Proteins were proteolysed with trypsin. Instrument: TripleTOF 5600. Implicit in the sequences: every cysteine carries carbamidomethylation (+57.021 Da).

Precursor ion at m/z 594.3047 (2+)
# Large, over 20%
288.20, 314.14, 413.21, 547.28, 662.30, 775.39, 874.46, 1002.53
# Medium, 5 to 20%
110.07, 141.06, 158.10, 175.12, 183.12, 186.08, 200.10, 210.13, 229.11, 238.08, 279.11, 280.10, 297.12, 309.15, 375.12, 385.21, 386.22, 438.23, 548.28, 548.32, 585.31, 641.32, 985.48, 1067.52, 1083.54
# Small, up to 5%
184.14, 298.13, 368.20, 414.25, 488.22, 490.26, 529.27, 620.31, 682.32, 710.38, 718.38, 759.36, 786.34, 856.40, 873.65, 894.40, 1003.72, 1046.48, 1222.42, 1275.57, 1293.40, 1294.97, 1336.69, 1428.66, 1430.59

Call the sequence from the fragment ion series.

Neutral precursor mass: 1186.595 Da, from m/z 594.3047 at charge 2+.

Reading the y ions from the C-terminus, with water plus a proton (19.018) as the start:
y1 175.12: +156.10 = R
y2 288.20: +113.08 = L/I
y4 490.26: +202.06 = tentatively A + M, or D + S, order unknown
y5 547.28: +57.02 = G
y6 662.30: +115.02 = D
y7 775.39: +113.09 = L/I
y8 874.46: +99.07 = V
y9 1002.53: +128.07 = Q
Subtract the last y ion from the whole peptide (MH+): 185.07 = tentatively A + N, or G + Q, order unknown

We read the b series from the N-terminus, starting from a proton (1.007):
b2 186.08: +185.07 = tentatively A + N, or G + Q, order unknown
b3 314.14: +128.06 = Q
b4 413.21: +99.07 = V
b6 641.32: +228.11 = tentatively D + L/I, or E + V, or M + P, order unknown

Reading, N- to C-terminus: (185.07 Da)QVLDG(202.06 Da)LR (unresolved stretches are given as masses). L stands for leucine or isoleucine, which have the same mass.

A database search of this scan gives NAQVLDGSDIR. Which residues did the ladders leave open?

185.07 = NA (calculated 185.080)
202.06 = SD (calculated 202.059)
Calculated mass 1186.594 Da; observed 1186.595 Da.

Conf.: 99%
Peaks accounted for: 175.12 = y1+, 288.20 = y2+, 490.26 = y4+, 547.28 = y5+, 662.30 = y6+, 775.39 = y7+, 874.46 = y8+, 1002.53 = y9+, 186.08 = b2+, 314.14 = b3+, 413.21 = b4+, 641.32 = b6+, 529.27 = y5-H2O+, 985.48 = y9-NH3+, 297.12 = b3-NH3+, 585.31 = prec-H2O++, 385.21 = int. VLDG